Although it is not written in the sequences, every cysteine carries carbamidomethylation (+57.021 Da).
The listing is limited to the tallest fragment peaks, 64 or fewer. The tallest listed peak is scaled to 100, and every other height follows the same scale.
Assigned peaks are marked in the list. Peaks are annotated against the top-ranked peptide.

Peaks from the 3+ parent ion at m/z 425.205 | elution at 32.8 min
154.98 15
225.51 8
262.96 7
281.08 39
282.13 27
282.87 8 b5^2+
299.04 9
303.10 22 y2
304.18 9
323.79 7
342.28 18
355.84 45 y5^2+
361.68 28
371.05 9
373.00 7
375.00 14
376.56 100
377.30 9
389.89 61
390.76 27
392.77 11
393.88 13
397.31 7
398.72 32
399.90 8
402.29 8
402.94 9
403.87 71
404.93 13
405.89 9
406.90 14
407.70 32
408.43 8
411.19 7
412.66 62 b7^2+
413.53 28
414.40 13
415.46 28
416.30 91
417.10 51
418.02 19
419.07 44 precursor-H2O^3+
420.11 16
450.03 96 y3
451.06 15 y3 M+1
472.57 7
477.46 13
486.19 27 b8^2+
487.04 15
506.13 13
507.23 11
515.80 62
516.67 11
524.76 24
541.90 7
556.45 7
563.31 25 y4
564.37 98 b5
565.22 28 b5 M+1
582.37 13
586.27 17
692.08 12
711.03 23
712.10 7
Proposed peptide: VHDPDFLM[Oxidation]QR
Confidence: high, 95%
Next best: none in contention
Modified residues: oxidation on M8 | Share of listed intensity explained: 29% | Bond coverage: 4 of 9 | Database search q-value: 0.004 | Stretches of unproven order: V1-D5, Q9-R10

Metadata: The peptides result from digestion with trypsin. Ion dissociation was performed by CID. Fragments were measured at unit resolution, so match them within 0.5 m/z.